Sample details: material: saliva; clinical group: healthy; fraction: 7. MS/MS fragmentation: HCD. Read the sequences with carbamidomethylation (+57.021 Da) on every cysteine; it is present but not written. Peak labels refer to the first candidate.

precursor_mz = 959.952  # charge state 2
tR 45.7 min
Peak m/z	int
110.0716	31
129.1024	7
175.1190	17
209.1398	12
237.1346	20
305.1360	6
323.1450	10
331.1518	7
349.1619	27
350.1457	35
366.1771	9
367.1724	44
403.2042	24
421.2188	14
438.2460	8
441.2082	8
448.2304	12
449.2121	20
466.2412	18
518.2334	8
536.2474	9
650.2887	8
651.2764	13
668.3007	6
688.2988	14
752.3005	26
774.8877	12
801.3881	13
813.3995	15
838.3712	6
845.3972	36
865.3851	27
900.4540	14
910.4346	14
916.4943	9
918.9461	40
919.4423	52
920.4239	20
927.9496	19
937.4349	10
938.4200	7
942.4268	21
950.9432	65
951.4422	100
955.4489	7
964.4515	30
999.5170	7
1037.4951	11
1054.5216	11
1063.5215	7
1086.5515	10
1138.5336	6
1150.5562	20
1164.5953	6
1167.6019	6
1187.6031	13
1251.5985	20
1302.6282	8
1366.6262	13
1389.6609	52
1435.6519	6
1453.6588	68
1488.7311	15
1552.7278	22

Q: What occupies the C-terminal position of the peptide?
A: Residue: arginine (R).

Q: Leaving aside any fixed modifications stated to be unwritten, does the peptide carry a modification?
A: Yes: oxidation on M13.

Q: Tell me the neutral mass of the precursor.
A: Multiplying (m/z − 1.00728) by 2 gives a neutral mass of 1917.889 Da.

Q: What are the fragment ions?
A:
* 951.4422 = p-NH3++
* 1453.6588 = y13
* 950.9432 = p-H2O++
* 1389.6609 = y13-CH4SO
* 367.1724 = b3
* 845.3972 = y15++
* 350.1457 = b3-NH3
* 110.0716 = immonium H
* 964.4515 = y8
* 865.3851 = y7
* 349.1619 = b3-H2O
* 752.3005 = y6
* 403.2042 = y3
* 1552.7278 = y14
* 449.2121 = b4-NH3
* 1251.5985 = y11
* 237.1346 = internal HV
* 1150.5562 = y10
* 927.9496 = p-CH4SO++
* 466.2412 = b4
* 175.1190 = y1
* 1488.7311 = y14-CH4SO
* 813.3995 = y15-CH4SO++
* 900.4540 = y8-CH4SO
* 688.2988 = y6-CH4SO
* 1366.6262 = y12
* 801.3881 = y7-CH4SO
* 1187.6031 = y11-CH4SO
* 651.2764 = b6-NH3
* 448.2304 = b4-H2O
* 209.1398 = internal HV-CO
* 1037.4951 = b10-NH3
* 1054.5216 = b10
* 1086.5515 = y10-CH4SO
* 937.4349 = b9-H2O
* 536.2474 = b5-NH3
* 438.2460 = a4
* 650.2887 = b6-H2O
* 1302.6282 = y12-CH4SO
* 518.2334 = y4
* 938.4200 = b9-NH3
* 955.4489 = b9
* 999.5170 = y9-CH4SO
* 1063.5215 = y9
* 668.3007 = b6
* 838.3712 = b8-H2O
* 1167.6019 = b11
* 1435.6519 = y13-H2O

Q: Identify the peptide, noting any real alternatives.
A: QTHVSDTSVVLSM[Oxidation]DNNR, 99%

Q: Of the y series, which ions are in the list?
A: y1, y3, y4, y6, y7, y8, y9, y10, y11, y12, y13, y14 and y15.